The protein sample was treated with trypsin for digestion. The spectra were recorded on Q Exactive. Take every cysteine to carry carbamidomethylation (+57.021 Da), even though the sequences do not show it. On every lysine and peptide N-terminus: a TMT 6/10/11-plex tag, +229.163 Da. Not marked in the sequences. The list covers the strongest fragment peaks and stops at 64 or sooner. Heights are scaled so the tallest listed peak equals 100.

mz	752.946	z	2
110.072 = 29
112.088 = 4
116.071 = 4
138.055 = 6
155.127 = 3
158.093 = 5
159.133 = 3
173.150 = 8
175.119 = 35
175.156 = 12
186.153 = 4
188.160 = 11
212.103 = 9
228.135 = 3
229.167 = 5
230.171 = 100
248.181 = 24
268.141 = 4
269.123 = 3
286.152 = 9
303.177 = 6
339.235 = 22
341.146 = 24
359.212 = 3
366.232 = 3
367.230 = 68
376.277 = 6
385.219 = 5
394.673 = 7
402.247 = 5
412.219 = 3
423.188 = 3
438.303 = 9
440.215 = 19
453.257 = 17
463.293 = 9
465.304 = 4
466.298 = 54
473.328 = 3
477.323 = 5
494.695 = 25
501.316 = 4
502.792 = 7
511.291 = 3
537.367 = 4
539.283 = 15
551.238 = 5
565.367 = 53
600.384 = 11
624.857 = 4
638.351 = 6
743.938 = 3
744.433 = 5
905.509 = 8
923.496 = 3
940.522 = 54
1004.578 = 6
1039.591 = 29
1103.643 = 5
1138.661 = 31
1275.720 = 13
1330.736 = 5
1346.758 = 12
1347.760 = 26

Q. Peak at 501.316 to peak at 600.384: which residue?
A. Gap: 99.068 | Match: valine (V) | Residue mass: 99.068

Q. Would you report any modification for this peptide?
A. No.

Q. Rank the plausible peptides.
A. HVVPNEVVVQR
Match probability: 0.99

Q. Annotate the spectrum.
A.
110.07 → Imm-H
112.09 → Imm-R-NH3
158.09 → y1-NH3
175.12 → y1
212.10 → internal PN
228.14 → internal VQ
230.17 → tag ion
286.15 → y2-NH3
303.18 → y2
339.24 → a1
341.15 → internal PNE
367.23 → b1
385.22 → y3-NH3
402.25 → y3
438.30 → a2
440.22 → internal VPNE
453.26 → b6²⁺
466.30 → b2
501.32 → y4
502.79 → b7²⁺
511.29 → y9-H2O²⁺
537.37 → a3
539.28 → internal PNEVV
565.37 → b3
600.38 → y5
638.35 → internal PNEVVV
743.94 → parent-H2O²⁺
744.43 → parent-NH3²⁺
905.51 → b6
923.50 → y8-NH3
940.52 → y8
1004.58 → b7
1039.59 → y9
1103.64 → b8
1138.66 → y10